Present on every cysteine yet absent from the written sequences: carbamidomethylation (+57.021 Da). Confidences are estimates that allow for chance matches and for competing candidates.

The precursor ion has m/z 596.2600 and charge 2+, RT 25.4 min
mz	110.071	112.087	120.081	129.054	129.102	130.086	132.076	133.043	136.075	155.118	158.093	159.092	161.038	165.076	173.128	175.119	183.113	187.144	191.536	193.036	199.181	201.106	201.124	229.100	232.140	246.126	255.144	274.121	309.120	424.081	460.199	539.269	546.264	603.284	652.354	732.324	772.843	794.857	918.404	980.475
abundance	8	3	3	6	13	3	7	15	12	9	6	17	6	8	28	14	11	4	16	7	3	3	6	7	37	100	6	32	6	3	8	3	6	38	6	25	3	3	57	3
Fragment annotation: 175.12 y1 +R, 232.14 y2 +G, 546.26 y5 +AQN[Deamidated], 603.28 y6 +G, 732.32 y7 +E, 918.40 y8 +W, 274.12 b2 +CL, 460.20 b3 +W, 158.09 y1-NH3, 133.04 a1, 246.13 a2, 112.09 imm. R-NH3, 159.09 imm. W
Best match: CLWEGAQN[Deamidated]GR
Conf.: 0.90
Not ruled out: none close
Modified residues: deamidation on N8
Chemical formula: C49H74N16O17S
Error: -7.1 ppm
Share of listed intensity explained: 65%
Cleavages seen: 6 of 9
Organism: Homo sapiens
Observed mass: 1190.505 Da

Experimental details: The sample was taken from Homo sapiens. Spectra were acquired by HCD fragmentation.